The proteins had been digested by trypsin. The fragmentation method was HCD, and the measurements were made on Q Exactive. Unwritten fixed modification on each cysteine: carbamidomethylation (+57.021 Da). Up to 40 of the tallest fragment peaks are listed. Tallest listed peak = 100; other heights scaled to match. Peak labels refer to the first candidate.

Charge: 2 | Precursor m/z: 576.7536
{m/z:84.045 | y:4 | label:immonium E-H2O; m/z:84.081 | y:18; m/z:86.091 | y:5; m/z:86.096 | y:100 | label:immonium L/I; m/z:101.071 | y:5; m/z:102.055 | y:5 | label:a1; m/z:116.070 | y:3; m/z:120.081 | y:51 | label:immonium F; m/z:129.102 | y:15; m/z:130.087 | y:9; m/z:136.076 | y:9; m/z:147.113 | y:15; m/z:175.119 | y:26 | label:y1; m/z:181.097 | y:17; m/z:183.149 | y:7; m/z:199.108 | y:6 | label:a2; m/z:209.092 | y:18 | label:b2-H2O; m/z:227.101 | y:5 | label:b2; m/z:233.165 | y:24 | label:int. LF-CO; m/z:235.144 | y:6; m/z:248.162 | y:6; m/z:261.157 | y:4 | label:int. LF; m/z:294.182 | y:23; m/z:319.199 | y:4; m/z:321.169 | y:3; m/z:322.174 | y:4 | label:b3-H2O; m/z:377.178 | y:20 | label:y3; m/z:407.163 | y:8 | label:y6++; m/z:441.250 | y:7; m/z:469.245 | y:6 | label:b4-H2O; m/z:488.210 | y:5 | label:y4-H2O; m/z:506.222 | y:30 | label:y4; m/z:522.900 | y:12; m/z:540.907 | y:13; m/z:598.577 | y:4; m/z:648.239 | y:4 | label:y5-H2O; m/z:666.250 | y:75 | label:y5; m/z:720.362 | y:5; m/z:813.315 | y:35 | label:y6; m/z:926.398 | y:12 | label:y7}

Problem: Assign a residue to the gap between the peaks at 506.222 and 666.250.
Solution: The peaks are 160.028 apart, matching cysteine (C) with carbamidomethylation with residue mass 160.031.

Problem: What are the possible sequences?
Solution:
1. EPLFCESDR, probability 99%